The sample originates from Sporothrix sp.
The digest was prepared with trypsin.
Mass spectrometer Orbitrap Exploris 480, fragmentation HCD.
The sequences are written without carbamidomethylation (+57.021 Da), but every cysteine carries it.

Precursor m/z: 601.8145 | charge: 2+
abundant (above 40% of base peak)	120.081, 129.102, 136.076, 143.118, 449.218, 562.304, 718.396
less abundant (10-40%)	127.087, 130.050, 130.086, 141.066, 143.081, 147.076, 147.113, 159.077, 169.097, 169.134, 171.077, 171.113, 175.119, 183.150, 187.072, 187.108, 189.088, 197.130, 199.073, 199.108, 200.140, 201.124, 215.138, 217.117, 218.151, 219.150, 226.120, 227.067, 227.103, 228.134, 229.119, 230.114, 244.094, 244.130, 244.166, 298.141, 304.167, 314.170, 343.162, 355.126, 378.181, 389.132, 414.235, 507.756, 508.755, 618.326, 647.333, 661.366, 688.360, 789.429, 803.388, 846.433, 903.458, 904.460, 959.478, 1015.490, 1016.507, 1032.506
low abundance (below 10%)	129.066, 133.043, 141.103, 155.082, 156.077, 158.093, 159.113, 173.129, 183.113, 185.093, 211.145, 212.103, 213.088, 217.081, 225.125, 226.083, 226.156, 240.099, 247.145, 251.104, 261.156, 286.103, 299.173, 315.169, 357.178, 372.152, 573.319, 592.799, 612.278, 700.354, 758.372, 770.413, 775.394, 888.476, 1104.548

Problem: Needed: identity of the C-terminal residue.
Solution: It is lysine (K).

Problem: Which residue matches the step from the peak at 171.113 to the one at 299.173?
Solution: The two peaks differ by 128.060; this matches glutamine (Q), residue mass 128.059.

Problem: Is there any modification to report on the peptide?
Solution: No modifications to list.

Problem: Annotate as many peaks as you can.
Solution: 147.113 -> y1; 218.151 -> y2; 378.181 -> y3; 449.218 -> y4; 562.304 -> y5; 661.366 -> y6; 718.396 -> y7; 789.429 -> y8; 904.460 -> y9; 1032.506 -> y10; 171.113 -> b2; 299.173 -> b3; 129.102 -> y1-H2O; 130.086 -> y1-NH3; 200.140 -> y2-H2O; 201.124 -> y2-NH3; 1015.490 -> y10-NH3; 507.756 -> y10-H2O²⁺; 143.118 -> a2; 592.799 -> prec-H2O²⁺; 228.134 -> internal AGV; 244.094 -> internal DAG; 343.162 -> internal DAGV; 357.178 -> internal IQD; 372.152 -> internal QDAG; 133.043 -> C(cam) immonium

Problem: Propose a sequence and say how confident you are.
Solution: GIQDAGVIACAK
Posterior probability: 99%

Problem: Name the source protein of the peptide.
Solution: beta-glucosidase (BGL4_2, A0ABP0D0Q8, Sporothrix eucalyptigena), residues 202 to 213 (other genes whose proteins hold it: 1).